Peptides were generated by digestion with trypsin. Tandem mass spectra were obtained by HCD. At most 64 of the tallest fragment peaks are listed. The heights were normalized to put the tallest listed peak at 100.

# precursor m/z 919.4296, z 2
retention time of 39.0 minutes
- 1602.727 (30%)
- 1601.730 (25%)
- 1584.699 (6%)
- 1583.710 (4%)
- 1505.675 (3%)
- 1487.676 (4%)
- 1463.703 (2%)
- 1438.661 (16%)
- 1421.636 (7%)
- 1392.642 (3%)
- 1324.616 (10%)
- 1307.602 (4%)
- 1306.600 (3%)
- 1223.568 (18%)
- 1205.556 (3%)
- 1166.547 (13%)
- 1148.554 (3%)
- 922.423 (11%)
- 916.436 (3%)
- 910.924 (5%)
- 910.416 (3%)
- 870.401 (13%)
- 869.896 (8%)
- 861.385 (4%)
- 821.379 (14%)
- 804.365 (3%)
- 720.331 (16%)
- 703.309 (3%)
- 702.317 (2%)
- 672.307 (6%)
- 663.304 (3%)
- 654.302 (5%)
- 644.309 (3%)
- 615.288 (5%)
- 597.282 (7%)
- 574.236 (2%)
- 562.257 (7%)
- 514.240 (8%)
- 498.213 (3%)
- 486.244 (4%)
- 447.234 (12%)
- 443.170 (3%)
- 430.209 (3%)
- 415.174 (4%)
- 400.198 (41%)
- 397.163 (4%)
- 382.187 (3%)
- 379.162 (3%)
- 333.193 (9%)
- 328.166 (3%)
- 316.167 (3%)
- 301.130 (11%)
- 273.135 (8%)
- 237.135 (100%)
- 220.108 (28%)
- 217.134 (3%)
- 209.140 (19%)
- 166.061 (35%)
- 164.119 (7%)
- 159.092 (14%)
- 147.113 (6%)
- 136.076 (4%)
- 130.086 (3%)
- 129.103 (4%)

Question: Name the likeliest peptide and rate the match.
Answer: VHYNTGPFTTGTDNWK (prob. 99%)

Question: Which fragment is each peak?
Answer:
ion	m/z
y1 +K	147.113
y2 +W	333.193
y3 +N	447.234
y4 +D	562.257
y5 +T	663.304
y6 +G	720.331
y7 +T	821.379
y8 +T	922.423
y10 +PF	1166.547
y11 +G	1223.568
y12 +T	1324.616
y13 +N	1438.661
y14 +Y	1601.730
y15^2 +H	869.896
b2 +VH	237.135
b3 +Y	400.198
b4 +N	514.240
b5 +T	615.288
b6 +G	672.307
b8 +PF	916.436
b14	1505.675
y1-H2O	129.103
y1-NH3	130.086
y2-NH3	316.167
y3-NH3	430.209
y6-H2O	702.317
y6-NH3	703.309
y11-H2O	1205.556
y12-H2O	1306.600
y12-NH3	1307.602
y13-NH3	1421.636
y14-H2O	1583.710
y14-NH3	1584.699
y15-NH3^2	861.385
b3-H2O	382.187
b5-H2O	597.282
b6-H2O	654.302
a2	209.140
a4	486.244
precursor-H2O^2	910.416
precursor-NH3^2	910.924
internal HY-CO	273.135
internal HY	301.130
internal YNT	379.162
internal HYN	415.174
imm Y	136.076
imm W	159.092
y15^2 iso1	870.401
y14 iso1	1602.727

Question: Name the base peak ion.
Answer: Peak m/z 237.135 -> b2: the first 2 residues (VH), charge 1+.

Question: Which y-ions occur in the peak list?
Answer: y1, y2, y3, y4, y5, y6, y7, y8, y10, y11, y12, y13, y14 and y15.

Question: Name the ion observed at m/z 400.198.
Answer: m/z 400.198 = b3; the first 3 residues (VHY), charge 1+.

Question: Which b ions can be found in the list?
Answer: b2, b3, b4, b5, b6, b8 and b14.